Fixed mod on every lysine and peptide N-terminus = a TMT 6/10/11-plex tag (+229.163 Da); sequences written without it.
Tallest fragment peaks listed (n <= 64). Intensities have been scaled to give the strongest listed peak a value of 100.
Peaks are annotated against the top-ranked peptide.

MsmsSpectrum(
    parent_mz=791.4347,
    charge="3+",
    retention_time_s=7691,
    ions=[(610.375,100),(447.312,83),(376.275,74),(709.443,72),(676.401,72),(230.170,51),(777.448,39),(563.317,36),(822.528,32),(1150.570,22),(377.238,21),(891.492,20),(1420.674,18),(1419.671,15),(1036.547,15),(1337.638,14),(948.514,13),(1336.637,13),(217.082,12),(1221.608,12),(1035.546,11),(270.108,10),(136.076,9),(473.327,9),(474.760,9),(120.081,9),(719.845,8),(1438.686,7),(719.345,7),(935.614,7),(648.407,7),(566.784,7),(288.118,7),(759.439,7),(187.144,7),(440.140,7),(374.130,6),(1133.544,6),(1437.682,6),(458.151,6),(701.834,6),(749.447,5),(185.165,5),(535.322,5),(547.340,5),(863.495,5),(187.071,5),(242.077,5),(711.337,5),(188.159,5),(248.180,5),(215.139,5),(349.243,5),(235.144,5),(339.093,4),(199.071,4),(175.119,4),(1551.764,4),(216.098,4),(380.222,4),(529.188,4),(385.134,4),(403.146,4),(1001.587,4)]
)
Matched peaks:
y3 610.375
y2 447.312
y1 376.275
y4 709.443
b3 676.401
cleaved tag 230.170
b4 777.448
b2 563.317
y5 822.528
b8 1150.570
b1 377.238
b5 891.492
b11-18 iso1 1420.674
b11-18 1419.671
b7 iso1 1036.547
b10 iso1 1337.638
b6 948.514
b10 1336.637
DT internal 217.082
b9 1221.608
b7 1035.546
ADT-18 internal 270.108
immonium Y 136.076
immonium F 120.081
b11 iso1 1438.686
y6 935.614
a3 648.407
ADT internal 288.118
b4-18 759.439
IT-28 internal 187.144
NGSD internal 374.130
b8-17 1133.544
b11 1437.682
a2 535.322
a5 863.495
DA internal 187.071
IT internal 215.139
a1 349.243
DT-18 internal 199.071
TN internal 216.098
DADT internal 403.146
ID: FWITNGSDADTLIVYAK
Confidence: 0.99
Also possible: -
Monoisotopic mass: 2371.2829 Da; Mass error: -0.3 ppm; Explained intensity: 87%; Backbone bonds with an ion: 16 of 16; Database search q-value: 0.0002; Protein's organism: Drosophila melanogaster

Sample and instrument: In terms of species, the sample is from Drosophila melanogaster. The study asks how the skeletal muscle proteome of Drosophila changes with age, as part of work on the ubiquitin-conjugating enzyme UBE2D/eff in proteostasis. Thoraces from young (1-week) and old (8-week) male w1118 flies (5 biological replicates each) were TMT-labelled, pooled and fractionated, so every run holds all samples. Sample details: run type: fraction series; strain: w1118; material: thorax (skeletal muscle), male; mixed conditions: age 1 week and 8 weeks; fraction: 10. The proteins were cleaved with trypsin. Instrument and fragmentation method: Orbitrap Fusion, HCD.